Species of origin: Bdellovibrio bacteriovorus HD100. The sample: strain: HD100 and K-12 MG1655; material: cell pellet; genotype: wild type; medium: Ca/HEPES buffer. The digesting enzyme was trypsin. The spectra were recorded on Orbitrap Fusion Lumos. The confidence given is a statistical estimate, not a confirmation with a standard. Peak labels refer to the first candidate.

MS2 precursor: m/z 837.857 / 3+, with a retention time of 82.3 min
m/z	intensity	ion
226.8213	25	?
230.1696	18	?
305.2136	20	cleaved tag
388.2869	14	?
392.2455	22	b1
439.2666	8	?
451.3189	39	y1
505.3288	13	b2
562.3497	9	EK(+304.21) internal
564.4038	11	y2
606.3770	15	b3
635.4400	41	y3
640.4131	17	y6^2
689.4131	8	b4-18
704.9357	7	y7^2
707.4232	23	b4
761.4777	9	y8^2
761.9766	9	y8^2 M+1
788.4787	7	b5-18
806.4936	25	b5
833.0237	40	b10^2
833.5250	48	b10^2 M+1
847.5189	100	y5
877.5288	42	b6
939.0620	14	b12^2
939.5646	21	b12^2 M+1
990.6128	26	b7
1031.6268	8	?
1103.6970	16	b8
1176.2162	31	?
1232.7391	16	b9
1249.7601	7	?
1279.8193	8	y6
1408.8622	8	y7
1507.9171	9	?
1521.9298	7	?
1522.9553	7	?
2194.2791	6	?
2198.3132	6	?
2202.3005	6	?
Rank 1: (+304.21)-SLTTVALLEK(+304.21)PDALK(+304.21)
Posterior probability: 99%
Lower-ranked matches: none found
Formula: C96[13C]21H202N20[15N]6O32; Calculated mass: 2510.5505 Da; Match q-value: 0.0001